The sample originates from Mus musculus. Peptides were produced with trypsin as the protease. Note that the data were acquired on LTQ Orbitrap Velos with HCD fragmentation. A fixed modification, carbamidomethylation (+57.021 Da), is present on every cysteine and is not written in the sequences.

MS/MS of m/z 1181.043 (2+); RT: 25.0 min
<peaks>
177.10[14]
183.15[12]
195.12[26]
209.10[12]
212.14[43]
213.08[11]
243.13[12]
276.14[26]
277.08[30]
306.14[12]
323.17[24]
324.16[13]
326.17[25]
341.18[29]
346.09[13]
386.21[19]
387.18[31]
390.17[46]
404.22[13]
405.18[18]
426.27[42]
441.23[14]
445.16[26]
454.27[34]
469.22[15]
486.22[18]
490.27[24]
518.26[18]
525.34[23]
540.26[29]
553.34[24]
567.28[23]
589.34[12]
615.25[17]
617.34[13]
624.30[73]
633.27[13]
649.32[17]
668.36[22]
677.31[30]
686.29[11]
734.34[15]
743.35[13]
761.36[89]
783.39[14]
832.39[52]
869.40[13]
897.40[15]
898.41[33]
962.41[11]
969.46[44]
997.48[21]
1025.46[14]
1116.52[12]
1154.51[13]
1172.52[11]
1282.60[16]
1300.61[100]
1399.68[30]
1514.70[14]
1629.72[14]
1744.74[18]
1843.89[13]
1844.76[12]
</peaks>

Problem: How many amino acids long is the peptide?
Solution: Number of residues: 20.

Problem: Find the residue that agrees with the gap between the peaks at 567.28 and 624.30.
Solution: That is a gap of 57.02, so it matches glycine (G) (residue mass 57.02).

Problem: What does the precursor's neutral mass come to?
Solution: Mass (neutral) 2360.071 Da, computed as (m/z − 1.00728) × 2.

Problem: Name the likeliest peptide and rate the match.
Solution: {"KM(+15.99)EIVDDDVPSFHAHGYQEK": "99%"}

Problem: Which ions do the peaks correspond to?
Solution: y3 at 404.22 | y4 at 567.28 | y5 at 624.30 | y6 at 761.36 | y7 at 832.39 | y8 at 969.46 | y9 at 1116.52 | y11 at 1300.61 | y12 at 1399.68 | y13 at 1514.70 | y14 at 1629.72 | y15 at 1744.74 | b3 at 405.18 | b4 at 518.26 | b5 at 617.34 | b8 at 962.41 | b15(2+) at 869.40 | y3-H2O at 386.21 | y3-NH3 at 387.18 | y6-H2O at 743.35 | y11-H2O at 1282.60 | b2-CH4SO at 212.14 | b3-CH4SO at 341.18 | b4-CH4SO at 454.27 | b5-CH4SO at 553.34 | b6-CH4SO at 668.36 | b7-CH4SO at 783.39 | b8-CH4SO at 898.41 | b9-CH4SO at 997.48 | a4 at 490.27 | a5 at 589.34 | precursor-NH3(2+) at 1172.52 | internal-HA at 209.10 | internal-EI at 243.13 | internal-M(+15.99)E at 277.08 | internal-DDD at 346.09 | internal-M(+15.99)EI at 390.17 | internal-VDDD at 445.16 | internal-PSFH at 469.22 | internal-PSFHA at 540.26 | internal-PSFHAH at 677.31

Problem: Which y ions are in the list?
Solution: y3, y4, y5, y6, y7, y8, y9, y11, y12, y13, y14 and y15.

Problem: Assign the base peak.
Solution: Ion y11 is the peak at m/z 1300.61: the last 11 residues (PSFHAHGYQEK), charge 1+.